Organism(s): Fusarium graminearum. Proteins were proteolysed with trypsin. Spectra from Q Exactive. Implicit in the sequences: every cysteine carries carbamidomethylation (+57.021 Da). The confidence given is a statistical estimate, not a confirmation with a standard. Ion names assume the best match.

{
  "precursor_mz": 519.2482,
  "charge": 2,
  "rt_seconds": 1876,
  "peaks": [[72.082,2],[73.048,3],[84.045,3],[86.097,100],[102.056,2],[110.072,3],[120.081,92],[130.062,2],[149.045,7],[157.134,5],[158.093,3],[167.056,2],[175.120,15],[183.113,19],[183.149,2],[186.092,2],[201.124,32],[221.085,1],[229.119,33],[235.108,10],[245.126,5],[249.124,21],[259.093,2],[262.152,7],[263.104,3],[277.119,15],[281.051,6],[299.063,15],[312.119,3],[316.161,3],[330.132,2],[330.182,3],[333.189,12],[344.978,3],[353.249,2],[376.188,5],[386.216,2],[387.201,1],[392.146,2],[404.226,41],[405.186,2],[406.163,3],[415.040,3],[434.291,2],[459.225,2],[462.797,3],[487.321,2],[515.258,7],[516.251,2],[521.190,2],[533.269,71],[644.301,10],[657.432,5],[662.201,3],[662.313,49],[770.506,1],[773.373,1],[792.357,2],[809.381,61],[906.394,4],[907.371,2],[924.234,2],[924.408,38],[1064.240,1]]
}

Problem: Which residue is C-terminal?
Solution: R (arginine).

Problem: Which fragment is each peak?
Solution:
84.045	imm. E-H2O
86.097	imm. L/I
102.056	imm. E
120.081	imm. F
158.093	y1-NH3
175.120	y1
201.124	a2
229.119	b2
235.108	int. DF-CO
245.126	y2-NH3
249.124	int. FE-CO
259.093	int. EE
262.152	y2
263.104	int. DF
277.119	int. FE
312.119	int. EEA-H2O
316.161	y3-NH3
330.132	int. EEA
333.189	y3
376.188	b3
386.216	y4-H2O
387.201	y4-NH3
392.146	int. DFE
404.226	y4
406.163	int. FEE
515.258	y5-H2O
521.190	int. DFEE
533.269	y5
644.301	y6-H2O
662.313	y6
792.357	y7-NH3
809.381	y7
906.394	y8-H2O
924.408	y8

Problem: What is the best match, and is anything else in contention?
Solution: LDFEEAASR (almost certain)